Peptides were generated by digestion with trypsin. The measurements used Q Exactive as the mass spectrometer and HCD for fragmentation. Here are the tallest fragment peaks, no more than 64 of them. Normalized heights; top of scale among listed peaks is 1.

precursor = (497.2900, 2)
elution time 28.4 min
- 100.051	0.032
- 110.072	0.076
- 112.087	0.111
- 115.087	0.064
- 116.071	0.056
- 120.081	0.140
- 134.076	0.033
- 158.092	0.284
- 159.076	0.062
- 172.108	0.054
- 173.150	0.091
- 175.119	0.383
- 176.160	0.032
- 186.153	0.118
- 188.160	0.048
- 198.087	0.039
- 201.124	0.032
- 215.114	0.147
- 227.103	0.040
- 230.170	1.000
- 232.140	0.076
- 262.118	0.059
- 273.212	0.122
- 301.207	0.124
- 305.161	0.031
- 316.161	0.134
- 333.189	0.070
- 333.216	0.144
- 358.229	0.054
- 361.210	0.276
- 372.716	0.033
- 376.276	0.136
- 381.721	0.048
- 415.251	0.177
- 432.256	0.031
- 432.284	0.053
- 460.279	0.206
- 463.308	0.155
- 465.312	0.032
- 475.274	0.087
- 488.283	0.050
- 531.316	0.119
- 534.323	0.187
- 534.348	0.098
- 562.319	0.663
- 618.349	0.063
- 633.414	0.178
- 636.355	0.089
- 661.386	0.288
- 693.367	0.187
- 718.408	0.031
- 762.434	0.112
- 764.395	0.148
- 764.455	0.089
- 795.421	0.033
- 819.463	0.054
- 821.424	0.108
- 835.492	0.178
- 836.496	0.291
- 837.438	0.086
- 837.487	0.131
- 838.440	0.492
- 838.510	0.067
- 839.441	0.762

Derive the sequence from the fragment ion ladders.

Precursor m/z 497.2900, charge 2+, neutral mass 992.565 Da.

y ions in order from the C-terminus, measured from water plus a proton (19.018):
y1 175.119: +156.101 = R
y2 232.140: +57.021 = G
y3 333.189: +101.049 = T
y4 432.256: +99.067 = V
y? 693.367: +261.111 = perhaps F + N (order unknown)
Delta mass, final y ion to intact peptide (MH+): 300.21 = A with the terminal +229.16

b-ion series, N-terminus onward, starting at 1.007 (a proton):
b1 301.207: +300.200 = A with the terminal +229.16
b2 358.229: +57.022 = G
b3 415.251: +57.022 = G
b4 562.319: +147.068 = F
b5 661.386: +99.067 = V
b6 762.434: +101.048 = T
b7 819.463: +57.029 = G
MH+ minus water minus the last b ion: 156.10 = R

Calculated mass 992.561 Da; matched peptide (tmt)-AGGFVTGR.

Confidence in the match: 99%
Labelled peaks: 112.087 (Imm-R-NH3), 120.081 (Imm-F), 158.092 (y1-NH3), 175.119 (y1), 215.114 (y2-NH3), 230.170 (intact tag), 232.140 (y2), 262.118 (int(GGF)), 273.212 (a1), 301.207 (b1), 316.161 (y3-NH3), 333.189 (y3), 358.229 (b2), 415.251 (b3), 432.256 (y4), 488.283 (precursor-H2O^2+), 534.323 (a4), 562.319 (b4), 661.386 (b5), 693.367 (y7), 762.434 (b6), 819.463 (b7)